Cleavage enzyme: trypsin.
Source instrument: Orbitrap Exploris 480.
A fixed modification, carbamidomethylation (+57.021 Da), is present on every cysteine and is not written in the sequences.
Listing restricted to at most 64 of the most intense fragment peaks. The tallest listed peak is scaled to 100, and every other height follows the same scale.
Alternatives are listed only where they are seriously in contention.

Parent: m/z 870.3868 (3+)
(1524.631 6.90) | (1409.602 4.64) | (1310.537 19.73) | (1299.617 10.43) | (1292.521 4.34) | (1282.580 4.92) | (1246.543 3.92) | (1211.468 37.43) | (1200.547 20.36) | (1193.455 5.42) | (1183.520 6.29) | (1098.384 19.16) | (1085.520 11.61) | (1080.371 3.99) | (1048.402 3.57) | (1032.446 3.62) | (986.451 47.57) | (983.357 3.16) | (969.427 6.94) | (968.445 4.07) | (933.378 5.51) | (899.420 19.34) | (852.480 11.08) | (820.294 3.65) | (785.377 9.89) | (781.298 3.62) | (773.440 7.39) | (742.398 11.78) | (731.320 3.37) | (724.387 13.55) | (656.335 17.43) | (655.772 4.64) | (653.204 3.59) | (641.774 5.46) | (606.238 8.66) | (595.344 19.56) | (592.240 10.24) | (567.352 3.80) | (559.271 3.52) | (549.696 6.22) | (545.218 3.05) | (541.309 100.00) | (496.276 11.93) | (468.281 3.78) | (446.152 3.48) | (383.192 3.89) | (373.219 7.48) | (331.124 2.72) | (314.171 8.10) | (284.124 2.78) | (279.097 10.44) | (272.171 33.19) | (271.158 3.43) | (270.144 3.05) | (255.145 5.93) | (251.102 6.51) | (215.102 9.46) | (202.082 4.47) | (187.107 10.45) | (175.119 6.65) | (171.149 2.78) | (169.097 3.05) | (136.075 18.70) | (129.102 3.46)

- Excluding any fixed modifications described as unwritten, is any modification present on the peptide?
  The answer is no.

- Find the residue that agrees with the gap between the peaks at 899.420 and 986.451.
  The peaks are 87.031 apart, matching serine (S) with residue mass 87.032.

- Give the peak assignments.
  136.075,imm. Y
169.097,int(PA)
175.119,y(1)
187.107,int(VS)
202.082,int(SN)
215.102,int(VD)
251.102,a(2)
255.145,y(2)-NH3
270.144,int(PAT)
271.158,y(5)²⁺
272.171,y(2)
279.097,b(2)
284.124,int(DPA)
314.171,int(VVD)
331.124,int(SNE)
373.219,y(3)
446.152,int(SNED)
541.309,y(5)
549.696,b(10)²⁺
606.238,b(11)²⁺
653.204,b(6)
655.772,b(12)²⁺
656.335,y(6)
781.298,b(7)
785.377,y(7)
899.420,y(8)
968.445,y(9)-H2O
969.427,y(9)-NH3
983.357,b(9)
986.451,y(9)
1080.371,b(10)-H2O
1085.520,y(10)
1098.384,b(10)
1183.520,y(11)-NH3
1193.455,b(11)-H2O
1200.547,y(11)
1211.468,b(11)
1282.580,y(12)-NH3
1292.521,b(12)-H2O
1299.617,y(12)
1310.537,b(12)
1409.602,b(13)
1524.631,b(14)

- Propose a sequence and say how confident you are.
  * YDSDGDKSDDLVVDVSNEDPATPR (secure)

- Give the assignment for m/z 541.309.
  The peak at m/z 541.309 is the ion y(5), which here means the last 5 residues (PATPR), charge 1+.

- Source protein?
  Transducin-like enhancer protein 3 (TLE3, Q04726, Homo sapiens), residues 238 to 261; number of other genes with the same peptide: 1.

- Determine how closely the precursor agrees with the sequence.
  We calculate m/z 870.3877, so the error is -1.0 ppm.

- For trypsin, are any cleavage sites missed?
  The missed-cleavage count is 1, with no cut after K7.